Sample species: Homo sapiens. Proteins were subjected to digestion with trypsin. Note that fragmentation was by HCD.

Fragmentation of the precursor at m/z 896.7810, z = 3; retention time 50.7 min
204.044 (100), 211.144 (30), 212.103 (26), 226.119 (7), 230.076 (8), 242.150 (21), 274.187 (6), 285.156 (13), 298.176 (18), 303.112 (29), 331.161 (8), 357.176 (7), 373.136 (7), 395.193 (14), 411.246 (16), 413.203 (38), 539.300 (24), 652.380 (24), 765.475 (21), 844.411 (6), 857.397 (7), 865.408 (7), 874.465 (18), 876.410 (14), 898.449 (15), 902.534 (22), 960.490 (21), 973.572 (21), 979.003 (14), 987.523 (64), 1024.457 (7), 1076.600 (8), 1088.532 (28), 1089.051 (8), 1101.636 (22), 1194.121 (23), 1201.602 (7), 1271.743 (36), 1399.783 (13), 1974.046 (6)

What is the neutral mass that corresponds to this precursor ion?
2687.321 Da = 3 × (m/z − 1.00728).

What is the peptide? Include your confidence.
[Carbamyl]-C[Carbamidomethyl]VPLSDPESNFQGLQAHLLQHVR
How sure: 99%

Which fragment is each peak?
274.187 y2 +VR | 411.246 y3 +H | 539.300 y4 +Q | 652.380 y5 +L | 765.475 y6 +L | 902.534 y7 +H | 973.572 y8 +A | 1101.636 y9 +Q | 1271.743 y11 +GL | 1399.783 y12 +Q | 874.465 y15 2+ +SNF | 1974.046 y17 +PE | 987.523 y17 2+ | 1088.532 y19 2+ +SD | 204.044 b1 +[Carbamyl]-C[Carbamidomethyl] | 303.112 b2 +V | 979.003 y17-NH3 2+ | 211.144 int(PL) | 242.150 int(LQ) | 298.176 int(PLS) | 413.203 int(PLSD)

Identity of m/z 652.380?
The annotation at m/z 652.380 is y5, which stands for the last 5 residues (LQHVR), charge 1+.